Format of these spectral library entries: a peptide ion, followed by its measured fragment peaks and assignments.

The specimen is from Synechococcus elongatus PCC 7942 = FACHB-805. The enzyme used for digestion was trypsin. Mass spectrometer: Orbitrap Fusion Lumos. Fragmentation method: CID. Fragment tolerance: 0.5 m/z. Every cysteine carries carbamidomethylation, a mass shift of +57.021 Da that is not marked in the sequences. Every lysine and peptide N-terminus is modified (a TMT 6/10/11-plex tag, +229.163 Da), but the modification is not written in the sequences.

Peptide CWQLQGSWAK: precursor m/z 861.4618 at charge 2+
376.25	18	y1
377.27	4	y1 M+1
390.16	6	b1
447.36	8	y2
475.34	5	?
548.38	3	a2
562.38	4	?
576.42	5	b2
633.46	6	y3
636.45	3	?
676.49	3	a3
704.41	11	b3
705.40	6	b3 M+1
706.43	3	?
720.36	5	y4
760.55	5	?
761.54	3	?
773.46	4	?
776.56	3	?
777.42	17	y5
778.53	6	y5 M+1
789.48	3	a4
796.64	3	?
797.57	5	?
805.43	3	?
807.12	5	?
814.49	3	?
815.60	3	?
817.43	8	b4
818.43	4	b4 M+1
828.74	7	?
829.68	8	?
830.62	5	?
832.59	4	?
833.60	4	?
834.64	3	?
838.67	3	?
842.52	10	?
843.63	13	?
844.53	10	?
845.60	3	?
851.78	10	?
852.93	100	precursor-H2O²⁺
888.48	5	y6-NH3
905.57	7	y6
917.60	3	?
945.45	10	b5
946.50	5	b5 M+1
1018.61	9	y7
1019.66	4	y7 M+1
1089.63	5	b7
1146.76	4	y8
1177.72	3	?
1332.76	4	y9
1346.79	4	b9
1347.74	3	b9 M+1
1492.82	3	?
1493.92	3	?
1563.86	5	?
1564.77	9	?
1565.79	10	?
1566.76	6	?
1567.76	5	?
1568.83	3	?
P(correct): 99%

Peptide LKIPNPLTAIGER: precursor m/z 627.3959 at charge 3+
230.20	18	?
269.22	28	?
336.82	31	?
343.29	16	b1
350.80	40	b2²⁺
361.26	12	y3
367.34	12	?
376.35	40	?
393.50	44	?
407.46	61	b3²⁺
428.64	12	y8²⁺
454.45	12	?
479.34	24	?
485.96	16	y9²⁺
504.84	13	?
507.43	29	?
512.62	55	?
513.39	46	?
527.47	74	?
528.49	13	?
538.55	14	?
539.50	11	?
547.00	85	?
547.99	20	?
555.52	12	?
560.84	69	?
561.47	32	b6²⁺
570.09	45	?
571.18	16	?
572.81	12	?
594.64	24	?
595.66	21	?
596.48	27	?
598.45	31	?
599.47	21	?
600.44	15	?
603.98	12	?
608.90	27	?
609.63	32	?
610.49	26	?
617.64	91	?
618.57	32	?
646.43	23	y6
695.38	16	?
704.45	15	b9²⁺
746.37	13	?
769.55	22	y12²⁺
789.32	18	b11²⁺
798.70	14	?
813.73	17	b3
853.67	28	b12²⁺
856.74	44	?
857.60	18	?
861.74	66	?
862.49	33	?
863.18	34	?
909.56	12	?
912.63	27	?
983.64	100	?
984.67	21	?
1024.95	13	?
1067.70	37	y10
1068.67	16	y10 M+1
1094.75	22	?
P(correct): 99%

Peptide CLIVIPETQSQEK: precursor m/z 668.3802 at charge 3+
310.16	2	?
328.22	4	?
358.42	3	?
376.30	23	y1
377.31	3	y1 M+1
414.96	5	?
424.94	2	?
438.32	4	?
456.27	13	?
457.48	3	?
466.48	3	?
475.51	5	?
504.72	2	?
505.40	33	y2
506.39	5	y2 M+1
507.26	3	?
543.36	4	?
569.44	5	?
570.58	3	?
571.57	2	?
578.41	4	b8²⁺
579.60	29	y8-H2O²⁺
580.42	3	?
588.47	50	a3 or y8²⁺
589.31	3	?
616.31	8	?
633.51	20	y3
634.42	5	y3 M+1
635.66	2	?
636.48	2	?
642.61	2	?
645.07	6	y9²⁺
650.43	3	?
651.25	2	?
653.35	6	?
654.38	4	?
656.79	23	?
657.62	3	?
677.10	3	?
686.08	13	b10²⁺
686.96	3	?
702.49	4	y4-H2O
715.51	21	b4
716.51	7	b4 M+1
720.48	19	y4
721.44	5	y4 M+1
741.68	2	?
750.60	5	?
800.40	10	?
801.47	3	?
814.68	23	b12²⁺
815.51	6	?
827.56	6	?
828.58	100	b5
829.56	38	b5 M+1
830.57	9	?
831.59	2	?
848.64	4	y5
1054.68	5	b7
1055.74	3	b7 M+1
1157.73	4	?
1158.69	2	?
1175.69	5	y8
1176.66	3	y8 M+1
P(correct): 99%

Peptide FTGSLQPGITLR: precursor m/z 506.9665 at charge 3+
242.22	5	?
274.50	3	?
328.86	58	y6²⁺
347.73	5	?
354.11	6	?
359.34	39	?
363.75	3	?
368.32	41	b5²⁺
372.64	3	?
376.48	8	?
377.42	4	?
383.95	5	?
389.31	5	y3
392.61	5	?
393.35	4	?
395.84	6	?
414.72	5	?
415.58	4	?
423.35	12	b6-H2O²⁺
429.65	6	?
432.35	33	b6²⁺
442.30	6	?
450.12	14	?
450.93	14	?
455.44	9	?
469.17	3	?
470.08	4	?
473.40	4	?
478.40	12	b2
479.34	5	b2 M+1
480.68	4	?
485.57	8	?
486.44	16	?
487.32	3	?
488.32	5	?
489.34	9	?
490.45	4	?
493.55	4	?
494.63	5	?
495.51	9	?
497.09	4	?
498.44	20	?
548.40	13	?
549.41	4	?
559.39	6	y5
566.12	6	?
571.17	3	?
579.56	3	?
604.42	15	b4-H2O
613.25	3	?
616.58	5	?
621.77	7	?
622.44	30	b4
623.46	6	b4 M+1
656.49	100	y6
657.47	23	y6 M+1
662.63	4	?
681.30	5	?
682.10	5	?
735.48	8	b5
784.60	4	y7
863.53	22	b6
864.58	8	b6 M+1
900.67	3	?
P(correct): 99%

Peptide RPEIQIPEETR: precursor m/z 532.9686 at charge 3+
175.06	12	y1
229.19	5	?
230.17	5	?
276.20	38	y2
277.15	4	?
306.72	4	b3²⁺
345.24	22	?
346.20	4	?
356.07	6	?
360.28	5	?
377.27	36	?
378.22	6	?
405.26	7	y3
427.44	18	b5²⁺
431.25	4	?
433.31	5	?
458.42	9	?
466.83	7	?
469.68	8	?
483.76	10	b6²⁺
500.03	36	?
501.10	9	?
506.33	5	?
510.75	15	?
511.58	11	?
512.43	11	?
514.56	9	?
515.40	9	?
516.34	4	?
518.48	8	?
523.60	41	b7-H2O²⁺
524.48	16	?
559.41	8	?
597.01	22	b8²⁺
607.36	7	?
631.36	23	y5
632.42	9	y5 M+1
647.59	12	?
660.62	7	?
661.66	100	b9²⁺
662.44	15	?
670.38	5	?
687.49	5	?
688.43	60	?
689.44	15	?
690.37	5	?
712.10	8	b10²⁺
720.49	30	?
721.50	13	?
722.51	4	?
819.48	27	?
820.53	9	?
835.49	6	b5-H2O
836.51	6	?
853.59	4	b5
890.51	25	?
891.50	11	?
892.51	4	?
907.50	20	?
908.47	25	?
909.50	20	?
910.50	9	?
966.77	9	b6
967.75	4	b6 M+1
P(correct): 98%